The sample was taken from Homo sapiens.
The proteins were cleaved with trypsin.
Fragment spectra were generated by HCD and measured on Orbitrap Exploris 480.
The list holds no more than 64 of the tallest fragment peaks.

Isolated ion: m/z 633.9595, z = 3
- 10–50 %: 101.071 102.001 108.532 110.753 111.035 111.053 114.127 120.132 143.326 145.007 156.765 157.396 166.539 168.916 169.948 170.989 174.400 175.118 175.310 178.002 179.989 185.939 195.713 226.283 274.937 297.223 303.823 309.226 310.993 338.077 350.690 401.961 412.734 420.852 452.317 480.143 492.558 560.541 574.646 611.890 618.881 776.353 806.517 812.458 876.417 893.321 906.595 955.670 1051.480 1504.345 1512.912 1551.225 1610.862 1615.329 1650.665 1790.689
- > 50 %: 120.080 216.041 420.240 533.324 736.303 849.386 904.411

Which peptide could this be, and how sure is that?
[TMTpro]-DIY[Phospho]QFLC[Carbamidomethyl]NASER, very high, 99%

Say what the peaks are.
* 216.041 = imm Y(ph)
* 120.080 = imm F
* 849.386 = y7
* 736.303 = y6
* 904.411 = b4
* 533.324 = b2
* 420.240 = b1
* 776.353 = b3
* 175.118 = y1
* 876.417 = a4
* 101.071 = imm Q
* 1051.480 = b5